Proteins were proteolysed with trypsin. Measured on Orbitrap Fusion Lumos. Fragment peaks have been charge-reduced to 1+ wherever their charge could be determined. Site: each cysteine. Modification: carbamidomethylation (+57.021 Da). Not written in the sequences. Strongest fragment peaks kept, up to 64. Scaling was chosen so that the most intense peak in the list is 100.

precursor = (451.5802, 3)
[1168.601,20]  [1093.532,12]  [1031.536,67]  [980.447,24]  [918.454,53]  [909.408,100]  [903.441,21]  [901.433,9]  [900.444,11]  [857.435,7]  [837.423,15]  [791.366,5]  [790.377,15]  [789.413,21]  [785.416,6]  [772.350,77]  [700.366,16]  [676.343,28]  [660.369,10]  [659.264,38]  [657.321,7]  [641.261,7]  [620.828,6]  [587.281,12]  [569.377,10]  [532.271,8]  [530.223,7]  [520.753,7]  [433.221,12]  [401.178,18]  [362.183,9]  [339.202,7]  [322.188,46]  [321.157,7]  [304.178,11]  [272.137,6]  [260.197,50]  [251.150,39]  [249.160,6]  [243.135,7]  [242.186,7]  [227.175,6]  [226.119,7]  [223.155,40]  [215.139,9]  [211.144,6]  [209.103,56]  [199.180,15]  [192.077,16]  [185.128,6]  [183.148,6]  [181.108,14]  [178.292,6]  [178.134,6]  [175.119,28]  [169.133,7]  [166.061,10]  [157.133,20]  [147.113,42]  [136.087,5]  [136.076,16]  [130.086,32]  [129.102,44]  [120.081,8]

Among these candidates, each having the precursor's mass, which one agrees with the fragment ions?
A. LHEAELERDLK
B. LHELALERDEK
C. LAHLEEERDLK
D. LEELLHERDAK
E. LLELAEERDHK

Answer: C (LAHLEEERDLK).

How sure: fairly high, 90%
Assignments: y1-H2O = 129.102 | y1-NH3 = 130.086 | y1 = 147.113 | a2 = 157.133 | b2 = 185.128 | y2-H2O = 242.186 | y2 = 260.197 | b3-H2O = 304.178 | b3 = 322.188 | internal ERD = 401.178 | internal EERD = 530.223 | y5 = 660.369 | y6 = 789.413 | y7-H2O = 900.444 | y7-NH3 = 901.433 | y7 = 918.454 | y8 = 1031.536 | b9 = 1093.532 | y9 = 1168.601